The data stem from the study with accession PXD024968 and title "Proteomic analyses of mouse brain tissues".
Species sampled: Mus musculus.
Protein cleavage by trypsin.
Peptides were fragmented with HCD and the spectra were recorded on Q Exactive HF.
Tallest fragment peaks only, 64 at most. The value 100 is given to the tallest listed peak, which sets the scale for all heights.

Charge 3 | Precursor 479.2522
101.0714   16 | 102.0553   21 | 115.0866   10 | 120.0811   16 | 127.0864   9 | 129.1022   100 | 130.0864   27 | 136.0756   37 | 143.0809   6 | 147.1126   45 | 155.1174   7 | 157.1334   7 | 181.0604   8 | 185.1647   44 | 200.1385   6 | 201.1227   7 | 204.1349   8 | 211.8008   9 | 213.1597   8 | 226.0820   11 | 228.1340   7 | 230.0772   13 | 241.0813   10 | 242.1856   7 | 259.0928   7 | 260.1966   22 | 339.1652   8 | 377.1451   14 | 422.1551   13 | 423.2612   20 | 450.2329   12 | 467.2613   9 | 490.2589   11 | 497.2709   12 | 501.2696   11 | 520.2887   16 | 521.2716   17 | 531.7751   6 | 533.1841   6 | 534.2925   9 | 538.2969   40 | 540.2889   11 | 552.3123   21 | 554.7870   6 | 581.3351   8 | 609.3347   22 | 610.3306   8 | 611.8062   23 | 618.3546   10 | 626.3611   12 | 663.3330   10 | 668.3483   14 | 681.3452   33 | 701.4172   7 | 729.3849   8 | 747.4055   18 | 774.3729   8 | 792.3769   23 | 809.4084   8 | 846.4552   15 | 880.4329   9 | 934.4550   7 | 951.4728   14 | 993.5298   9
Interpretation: ENLKAAQEEYIK (0.99)
PTMs: none; Chemical formula: C63H102N16O22; Share of listed intensity explained: 62%; Backbone bonds with an ion: 9 of 11; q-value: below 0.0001; Neutral mass: 1434.735 Da
Explained peaks:
- 101.07: immonium Q
- 102.06: a1+
- 115.09: internal AA-CO
- 129.10: y1-H2O+
- 130.09: y1-NH3+
- 136.08: immonium Y
- 143.08: internal AA
- 147.11: y1+
- 200.14: internal KA
- 226.08: b2-H2O+
- 228.13: internal NL
- 241.08: internal EE-H2O
- 242.19: y2-H2O+
- 259.09: internal EE
- 260.20: y2+
- 339.17: b3-H2O+
- 422.16: internal EEY
- 423.26: y3+
- 467.26: b4-H2O+
- 531.78: y9-NH3++
- 534.29: y4-H2O+
- 538.30: b5-H2O+
- 540.29: y9++
- 552.31: y4+
- 609.33: b6-H2O+
- 610.33: b6-NH3+
- 663.33: y5-H2O+
- 681.35: y5+
- 792.38: y6-NH3+
- 809.41: y6+
- 880.43: y7+
- 934.46: y8-NH3+
- 951.47: y8+